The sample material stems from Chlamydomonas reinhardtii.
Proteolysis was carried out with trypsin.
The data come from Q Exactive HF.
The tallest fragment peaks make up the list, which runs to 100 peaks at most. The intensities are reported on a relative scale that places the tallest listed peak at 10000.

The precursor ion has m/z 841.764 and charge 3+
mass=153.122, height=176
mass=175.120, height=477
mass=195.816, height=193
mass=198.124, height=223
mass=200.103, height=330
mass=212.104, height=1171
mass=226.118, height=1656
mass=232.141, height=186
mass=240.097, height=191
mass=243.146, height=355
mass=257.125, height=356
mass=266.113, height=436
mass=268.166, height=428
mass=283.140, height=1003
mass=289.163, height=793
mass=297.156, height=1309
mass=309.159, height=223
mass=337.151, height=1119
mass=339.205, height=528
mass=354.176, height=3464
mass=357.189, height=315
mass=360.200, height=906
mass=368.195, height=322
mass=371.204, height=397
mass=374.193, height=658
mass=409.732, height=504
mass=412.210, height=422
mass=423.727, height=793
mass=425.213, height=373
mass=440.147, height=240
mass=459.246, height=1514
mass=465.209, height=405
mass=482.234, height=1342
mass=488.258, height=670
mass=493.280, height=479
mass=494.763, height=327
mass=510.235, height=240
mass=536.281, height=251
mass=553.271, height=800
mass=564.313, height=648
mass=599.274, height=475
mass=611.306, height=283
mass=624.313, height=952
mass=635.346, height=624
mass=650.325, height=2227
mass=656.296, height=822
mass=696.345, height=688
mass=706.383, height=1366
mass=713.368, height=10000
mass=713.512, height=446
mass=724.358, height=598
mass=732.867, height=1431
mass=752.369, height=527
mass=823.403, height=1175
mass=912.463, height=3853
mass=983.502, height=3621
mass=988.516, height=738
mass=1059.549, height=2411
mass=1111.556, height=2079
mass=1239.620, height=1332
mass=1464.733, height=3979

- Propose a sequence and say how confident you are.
  NPAAPAQPVAAAPQQQAAQPQQAGGR, 99%

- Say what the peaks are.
  713.368 -> y(7) | 1464.733 -> y(14) | 912.463 -> y(9) | 983.502 -> y(10) | 354.176 -> b(4) | 1059.549 -> b(12) | 650.325 -> b(7) | 1111.556 -> y(11) | 226.118 -> int. QP | 732.867 -> y(14)++ | 482.234 -> int. PQQQ | 1239.620 -> y(12) | 297.156 -> int. PAQ | 212.104 -> b(2) | 337.151 -> b(4)-NH3 | 283.140 -> b(3) | 624.313 -> int. PQQQAA | 360.200 -> y(4) | 553.271 -> int. PQQQA | 289.163 -> y(3) | 988.516 -> b(11) | 696.345 -> y(7)-NH3 | 488.258 -> y(5) | 564.313 -> int. PAQPVA | 724.358 -> y(14)-NH3++ | 339.205 -> int. PVAA | 493.280 -> int. PAQPV | 175.120 -> y(1) | 266.113 -> b(3)-NH3 | 268.166 -> int. PVA | 425.213 -> int. APQQ | 257.125 -> int. QQ | 200.103 -> int. AQ | 368.195 -> int. APAQ | 357.189 -> y(7)++ | 536.281 -> int. PAAPAQ | 198.124 -> int. QP-CO | 232.141 -> y(2)

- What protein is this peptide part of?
  ATP-dependent RNA helicase (CHLRE_16g661900v5, A0A2K3CTK9), residues 618 to 643.

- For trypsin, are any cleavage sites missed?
  None were missed.